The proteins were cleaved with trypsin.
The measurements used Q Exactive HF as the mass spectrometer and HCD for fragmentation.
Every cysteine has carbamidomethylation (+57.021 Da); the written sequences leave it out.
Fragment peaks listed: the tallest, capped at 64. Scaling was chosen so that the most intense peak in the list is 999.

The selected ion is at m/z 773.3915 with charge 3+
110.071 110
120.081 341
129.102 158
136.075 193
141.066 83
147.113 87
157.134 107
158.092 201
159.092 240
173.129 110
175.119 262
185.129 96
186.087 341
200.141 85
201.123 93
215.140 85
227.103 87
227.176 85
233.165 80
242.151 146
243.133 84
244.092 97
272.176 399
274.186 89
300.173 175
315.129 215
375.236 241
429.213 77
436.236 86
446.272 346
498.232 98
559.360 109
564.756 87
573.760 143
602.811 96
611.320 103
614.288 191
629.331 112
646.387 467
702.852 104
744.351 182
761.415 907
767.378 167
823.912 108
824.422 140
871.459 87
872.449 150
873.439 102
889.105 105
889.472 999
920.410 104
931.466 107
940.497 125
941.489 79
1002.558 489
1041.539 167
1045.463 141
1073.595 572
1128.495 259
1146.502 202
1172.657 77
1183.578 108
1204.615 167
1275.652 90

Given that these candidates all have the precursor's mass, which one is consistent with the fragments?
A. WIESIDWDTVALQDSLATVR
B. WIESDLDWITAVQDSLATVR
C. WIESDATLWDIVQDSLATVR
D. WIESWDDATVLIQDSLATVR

Result: A, WIESIDWDTVALQDSLATVR. Matched fragment ions of the b and y series: 17 for A, 12 for B, 10 for C and 11 for D.

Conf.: very strong
Assignments: 889.472: y8, 761.415: y7, 1073.595: y10, 1002.558: y9, 646.387: y6, 272.176: a2, 446.272: y4, 175.119: y1, 1128.495: b9-H2O, 375.236: y3, 159.092: imm W, 1146.502: b9, 158.092: y1-NH3, 744.351: b6, 300.173: b2, 872.449: y8-NH3, 242.151: internal LQ, 1045.463: b8, 629.331: b5, 173.129: internal SI-CO, 559.360: y5, 157.134: internal AL-CO, 611.320: b5-H2O, 498.232: b4-H2O, 244.092: internal QD, 185.129: internal AL, 201.123: internal SI, 274.186: y2, 871.459: y8-H2O, 436.236: y8-H2O^2+, 215.140: internal IE-CO, 243.133: internal IE, 1172.657: y11, 429.213: b3